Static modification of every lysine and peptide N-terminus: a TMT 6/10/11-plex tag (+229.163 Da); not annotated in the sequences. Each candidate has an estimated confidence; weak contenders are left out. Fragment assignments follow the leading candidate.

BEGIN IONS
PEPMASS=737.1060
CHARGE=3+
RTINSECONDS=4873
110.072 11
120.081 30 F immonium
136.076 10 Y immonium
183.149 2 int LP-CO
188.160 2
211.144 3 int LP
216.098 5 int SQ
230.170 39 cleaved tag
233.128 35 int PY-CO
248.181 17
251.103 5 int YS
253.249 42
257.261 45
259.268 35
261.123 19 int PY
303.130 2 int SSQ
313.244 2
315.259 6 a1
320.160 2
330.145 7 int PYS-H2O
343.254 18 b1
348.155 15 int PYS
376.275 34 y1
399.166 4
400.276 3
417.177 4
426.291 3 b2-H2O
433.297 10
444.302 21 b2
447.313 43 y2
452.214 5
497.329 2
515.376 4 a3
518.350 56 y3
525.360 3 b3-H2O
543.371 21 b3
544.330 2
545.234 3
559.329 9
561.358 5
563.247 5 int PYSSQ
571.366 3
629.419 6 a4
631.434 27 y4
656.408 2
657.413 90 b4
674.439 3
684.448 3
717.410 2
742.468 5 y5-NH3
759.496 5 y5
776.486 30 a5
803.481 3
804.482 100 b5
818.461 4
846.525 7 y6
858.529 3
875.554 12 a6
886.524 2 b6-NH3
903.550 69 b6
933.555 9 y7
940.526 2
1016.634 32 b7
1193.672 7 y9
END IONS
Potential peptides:
  LTVNFVLPYSSQLAAK - 99%
Modified residues: only the fixed ones
Molecular formula: C98[13C]8H171N21[15N]2O27
Monoisotopic mass: 2208.2924 Da
Precursor mass error: +1.7 ppm
Share of listed intensity explained: 78%
Bond coverage: 14 of 15
Precursor neutral mass: 2208.296 Da

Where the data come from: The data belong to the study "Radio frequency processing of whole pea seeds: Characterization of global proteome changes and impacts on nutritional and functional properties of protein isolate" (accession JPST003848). Sample source (organism): Lathyrus oleraceus subsp. oleraceus. Sample conditions: material: seed protein isolate. Digestion of the proteins employed trypsin. Spectra from Q Exactive.